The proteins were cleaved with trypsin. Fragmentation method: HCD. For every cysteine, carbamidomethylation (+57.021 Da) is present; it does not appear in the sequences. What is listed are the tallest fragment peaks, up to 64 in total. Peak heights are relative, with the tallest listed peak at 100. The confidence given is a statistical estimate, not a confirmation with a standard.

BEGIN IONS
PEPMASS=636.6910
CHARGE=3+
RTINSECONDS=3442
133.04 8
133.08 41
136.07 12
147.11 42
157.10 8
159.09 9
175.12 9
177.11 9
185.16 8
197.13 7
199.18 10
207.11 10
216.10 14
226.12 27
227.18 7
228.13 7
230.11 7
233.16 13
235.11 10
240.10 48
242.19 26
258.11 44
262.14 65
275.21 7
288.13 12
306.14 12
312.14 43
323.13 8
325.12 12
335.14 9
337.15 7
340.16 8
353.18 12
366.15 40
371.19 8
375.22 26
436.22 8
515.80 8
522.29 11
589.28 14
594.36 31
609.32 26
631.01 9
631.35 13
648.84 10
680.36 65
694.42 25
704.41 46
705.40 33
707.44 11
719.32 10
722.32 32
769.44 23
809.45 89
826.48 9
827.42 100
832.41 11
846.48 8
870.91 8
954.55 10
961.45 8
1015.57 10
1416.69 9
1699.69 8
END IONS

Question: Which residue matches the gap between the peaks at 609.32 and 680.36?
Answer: The peaks are 71.04 apart, matching alanine (A) with residue mass 71.04.

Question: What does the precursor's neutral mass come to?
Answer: Mass (neutral) 1907.051 Da, computed as (m/z − 1.00728) × 3.

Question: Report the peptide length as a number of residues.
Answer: 16 residues long.

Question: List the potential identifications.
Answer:
  EQIKLLNNKFASFIDK: confident, 99%

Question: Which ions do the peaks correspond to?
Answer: 147.11 (y1) | 199.18 (internal-LL-CO) | 207.11 (internal-SF-CO) | 227.18 (internal-LL) | 228.13 (internal-LN) | 230.11 (a2) | 235.11 (internal-SF) | 240.10 (b2-H2O) | 242.19 (internal-IK) | 258.11 (b2) | 262.14 (y2) | 288.13 (internal-FAS-H2O) | 306.14 (internal-FAS) | 353.18 (b3-H2O) | 371.19 (b3) | 375.22 (y3) | 522.29 (y4) | 594.36 (b5-H2O) | 609.32 (y5) | 631.01 (p-NH3 3+) | 631.35 (p-NH3 3+ iso1) | 648.84 (y11 2+) | 680.36 (y6) | 707.44 (b6-H2O) | 769.44 (y13 2+) | 827.42 (y7)

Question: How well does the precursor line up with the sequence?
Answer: That is an error of -0.3 ppm, since the calculated m/z is 636.6912.

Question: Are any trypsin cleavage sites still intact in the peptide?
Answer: Yes; the enzyme missed 2, after K4 and K9.

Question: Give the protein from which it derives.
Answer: Keratin, type II cytoskeletal 4 (KRT4, P19013), residues 139 to 154.

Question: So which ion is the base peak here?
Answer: At m/z 827.42 the ion is y7, which denotes the last 7 residues (FASFIDK), charge 1+.